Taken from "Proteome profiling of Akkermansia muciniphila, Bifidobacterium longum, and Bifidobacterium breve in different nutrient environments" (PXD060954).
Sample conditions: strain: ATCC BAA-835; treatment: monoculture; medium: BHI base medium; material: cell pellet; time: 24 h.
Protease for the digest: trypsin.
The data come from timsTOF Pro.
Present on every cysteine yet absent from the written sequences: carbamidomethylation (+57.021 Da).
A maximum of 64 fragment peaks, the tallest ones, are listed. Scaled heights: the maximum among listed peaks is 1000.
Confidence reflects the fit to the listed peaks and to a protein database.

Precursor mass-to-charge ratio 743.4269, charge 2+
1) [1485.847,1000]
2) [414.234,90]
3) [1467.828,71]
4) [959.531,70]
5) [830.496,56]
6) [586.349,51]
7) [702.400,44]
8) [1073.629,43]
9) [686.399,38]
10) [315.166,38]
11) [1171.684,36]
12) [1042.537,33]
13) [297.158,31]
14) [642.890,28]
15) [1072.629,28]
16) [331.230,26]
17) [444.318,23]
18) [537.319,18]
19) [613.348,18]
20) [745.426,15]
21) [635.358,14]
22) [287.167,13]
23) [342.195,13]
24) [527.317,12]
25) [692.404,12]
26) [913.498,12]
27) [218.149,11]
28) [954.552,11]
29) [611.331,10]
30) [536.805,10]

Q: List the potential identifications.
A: NSIVIEKEEILAK
How sure: firm
Competing matches: nothing close

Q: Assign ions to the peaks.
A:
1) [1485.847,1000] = precursor
2) [414.234,90] = b(4)
3) [1467.828,71] = ?
4) [959.531,70] = y(8)
5) [830.496,56] = y(7)
6) [586.349,51] = y(10)^2
7) [702.400,44] = y(6)
8) [1073.629,43] = ?
9) [686.399,38] = y(12)^2
10) [315.166,38] = b(3)
11) [1171.684,36] = y(10)
12) [1042.537,33] = b(9)
13) [297.158,31] = b(3)-H2O
14) [642.890,28] = y(11)^2
15) [1072.629,28] = y(9)
16) [331.230,26] = y(3)
17) [444.318,23] = y(4)
18) [537.319,18] = ?
19) [613.348,18] = ?
20) [745.426,15] = ?
21) [635.358,14] = ?
22) [287.167,13] = a(3)
23) [342.195,13] = ?
24) [527.317,12] = b(5)
25) [692.404,12] = ?
26) [913.498,12] = b(8)
27) [218.149,11] = y(2)
28) [954.552,11] = ?
29) [611.331,10] = ?
30) [536.805,10] = ?

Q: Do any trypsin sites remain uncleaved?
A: Yes, 1: after K7.

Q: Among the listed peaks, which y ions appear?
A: y2, y3, y4, y6, y7, y8, y9, y10, y11 and y12.

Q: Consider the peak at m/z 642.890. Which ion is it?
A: mz=642.890; ion=y(11)^2; description=the last 11 residues (IVIEKEEILAK), charge 2+

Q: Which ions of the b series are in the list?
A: b3, b4, b5, b8 and b9.